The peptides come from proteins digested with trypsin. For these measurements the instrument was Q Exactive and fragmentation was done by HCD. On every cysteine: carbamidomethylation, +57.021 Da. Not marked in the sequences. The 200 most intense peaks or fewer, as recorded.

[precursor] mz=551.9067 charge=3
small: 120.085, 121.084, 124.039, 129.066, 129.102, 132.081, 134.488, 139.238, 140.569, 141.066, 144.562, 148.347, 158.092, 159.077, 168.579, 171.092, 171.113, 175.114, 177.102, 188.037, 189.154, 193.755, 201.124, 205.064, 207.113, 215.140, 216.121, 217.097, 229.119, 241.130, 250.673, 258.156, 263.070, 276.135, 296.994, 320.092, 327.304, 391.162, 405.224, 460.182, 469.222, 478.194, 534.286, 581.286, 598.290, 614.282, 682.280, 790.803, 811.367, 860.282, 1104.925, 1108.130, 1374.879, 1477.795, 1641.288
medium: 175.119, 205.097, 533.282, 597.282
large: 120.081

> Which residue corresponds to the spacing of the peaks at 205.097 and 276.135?
Observed difference: 71.038. Matching residue: alanine (A). Residue mass: 71.037.

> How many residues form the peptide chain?
A total of 15 residues.

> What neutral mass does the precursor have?
1652.698 Da, i.e. (m/z − 1.00728) × 3.

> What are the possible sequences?
FGADSFGM(+15.99)DLGAFM(+15.99)R, probability 99%

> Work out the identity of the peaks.
120.081 imm F, 121.084 imm F M+1, 129.066 internal GA, 158.092 y1-NH3, 171.113 internal LG, 175.119 y1, 177.102 a2, 201.124 internal DL-CO, 205.064 internal GM(+15.99), 205.097 b2, 229.119 internal DL, 258.156 y2-CH4SO, 263.070 internal M(+15.99)D, 276.135 b3, 320.092 internal GM(+15.99)D, 391.162 b4, 405.224 y3-CH4SO, 460.182 b5-H2O, 469.222 y3, 478.194 b5, 533.282 y5-CH4SO, 534.286 y5-CH4SO M+1, 597.282 y5, 598.290 y5 M+1, 682.280 b7

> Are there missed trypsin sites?
No site was missed.

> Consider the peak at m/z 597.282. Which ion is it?
m/z 597.282 = y5; the last 5 residues (GAFMR), charge 1+.

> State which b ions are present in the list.
b2, b3, b4, b5 and b7.

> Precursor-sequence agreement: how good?
Error +1.2 ppm vs. calculated m/z 551.9060.